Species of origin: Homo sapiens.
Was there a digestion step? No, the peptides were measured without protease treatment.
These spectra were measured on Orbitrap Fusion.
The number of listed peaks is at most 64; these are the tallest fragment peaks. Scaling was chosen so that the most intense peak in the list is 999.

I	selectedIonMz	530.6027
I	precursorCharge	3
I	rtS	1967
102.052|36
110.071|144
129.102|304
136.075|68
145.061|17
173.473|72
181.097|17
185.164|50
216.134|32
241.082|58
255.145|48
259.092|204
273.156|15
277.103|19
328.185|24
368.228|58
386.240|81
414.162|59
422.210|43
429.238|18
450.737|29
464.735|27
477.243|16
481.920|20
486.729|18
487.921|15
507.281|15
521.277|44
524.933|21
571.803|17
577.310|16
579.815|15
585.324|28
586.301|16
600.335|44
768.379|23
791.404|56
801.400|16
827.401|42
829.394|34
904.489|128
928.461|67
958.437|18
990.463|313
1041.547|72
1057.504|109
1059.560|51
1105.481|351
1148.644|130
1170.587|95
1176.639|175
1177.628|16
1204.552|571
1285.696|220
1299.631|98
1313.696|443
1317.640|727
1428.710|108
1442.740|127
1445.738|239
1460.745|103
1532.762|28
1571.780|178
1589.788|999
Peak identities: [(277.10, "y2"), (414.16, "y3"), (827.40, "y7"), (990.46, "y8"), (1105.48, "y9"), (1204.55, "y10"), (1317.64, "y11"), (1445.74, "y12"), (1532.76, "y13"), (145.06, "b2"), (273.16, "b3"), (386.24, "b4"), (600.34, "b6"), (1176.64, "b11"), (1313.70, "b12"), (1442.74, "b13"), (259.09, "y2-H2O"), (486.73, "y8-H2O++"), (1299.63, "y11-H2O"), (1428.71, "y12-NH3"), (255.15, "b3-H2O"), (368.23, "b4-H2O"), (1059.56, "b10-H2O"), (579.82, "b11-H2O++"), (1148.64, "a11"), (1285.70, "a12"), (1589.79, "precursor"), (216.13, "int. SK"), (328.19, "int. LVD"), (110.07, "H immonium"), (136.08, "Y immonium")]
Leading candidate: GSKLVDYARSVHEE [99%]
Theoretical neutral mass: 1588.7845 Da
Error: +1.1 ppm
Share of listed intensity explained: 75%
Source protein: 45 kDa calcium-binding protein (SDF4, Q9BRK5)
Residues: 348-361
Protein's organism: Homo sapiens
Observed mass: 1588.786 Da
Stretches of unproven order: A8-V11